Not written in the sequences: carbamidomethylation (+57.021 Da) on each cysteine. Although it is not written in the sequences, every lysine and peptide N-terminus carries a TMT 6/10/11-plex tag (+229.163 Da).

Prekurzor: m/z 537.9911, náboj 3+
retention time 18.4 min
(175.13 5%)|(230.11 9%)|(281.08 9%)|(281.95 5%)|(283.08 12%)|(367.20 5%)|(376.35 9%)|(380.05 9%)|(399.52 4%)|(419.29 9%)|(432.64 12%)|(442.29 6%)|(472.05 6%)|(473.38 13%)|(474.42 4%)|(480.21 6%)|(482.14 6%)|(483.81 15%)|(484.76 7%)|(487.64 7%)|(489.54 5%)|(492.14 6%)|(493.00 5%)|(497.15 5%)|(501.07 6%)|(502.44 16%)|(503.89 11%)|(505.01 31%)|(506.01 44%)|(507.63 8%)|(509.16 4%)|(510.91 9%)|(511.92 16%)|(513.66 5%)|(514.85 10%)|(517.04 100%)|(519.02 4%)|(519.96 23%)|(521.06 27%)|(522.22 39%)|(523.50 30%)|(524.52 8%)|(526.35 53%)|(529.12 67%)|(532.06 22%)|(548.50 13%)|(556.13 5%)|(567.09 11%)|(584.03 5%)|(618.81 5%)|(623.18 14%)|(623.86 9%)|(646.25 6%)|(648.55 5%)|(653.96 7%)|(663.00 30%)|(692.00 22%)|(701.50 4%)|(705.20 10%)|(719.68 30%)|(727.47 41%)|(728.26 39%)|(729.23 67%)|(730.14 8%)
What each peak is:
y1: 175.13
b1: 367.20
b3++: 419.29
b4++: 483.81
precursor-H2O+++: 532.06
b5++: 548.50
y7++: 567.09
y8++: 623.86
y5: 646.25
b7++: 663.00
b8++: 719.68
Call: HLKEETQLR - 0.98
Theoretical neutral mass: 1610.9510 Da | Intensity explained: 15% | Bond coverage: 7 of 8 | Species: Homo sapiens

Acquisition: The sample was sourced from Homo sapiens. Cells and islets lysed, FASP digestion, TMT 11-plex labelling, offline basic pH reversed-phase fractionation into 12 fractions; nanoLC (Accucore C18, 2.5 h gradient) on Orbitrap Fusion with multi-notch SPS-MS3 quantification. Conditions of this sample: run type: fraction series; material: hiPSC-derived pancreatic endocrine cells and adult pancreatic islets (mixed in TMT pool); extract: basic pH reversed-phase peptide fraction. The peptides come from proteins digested with trypsin. Peptides were fragmented with CID and the spectra were recorded on Orbitrap Fusion. Fragment tolerance: 0.5 m/z.